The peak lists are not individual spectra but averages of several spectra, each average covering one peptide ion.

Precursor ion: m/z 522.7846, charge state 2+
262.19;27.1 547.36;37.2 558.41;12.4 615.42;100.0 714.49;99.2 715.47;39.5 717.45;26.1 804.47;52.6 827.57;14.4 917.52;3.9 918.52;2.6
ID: C[Carbamidomethyl]GIVGAIAQR
Match probability: 0.90
Other possibilities: none in contention
Modified residues: carbamidomethylation on C1
Elemental formula: C43H77N15O13S
Share of listed intensity explained: 64%
Cleavages seen: 4 of 9
Species: Escherichia coli
Fragment annotation:
ion	m/z
y5	558.41
y6	615.42
y7	714.49
y7 iso1	715.47
y8	827.57

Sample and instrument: Organism of origin: Escherichia coli. How were the ions fragmented? By HCD. Fragment masses are of low resolution, good to about 0.5 m/z.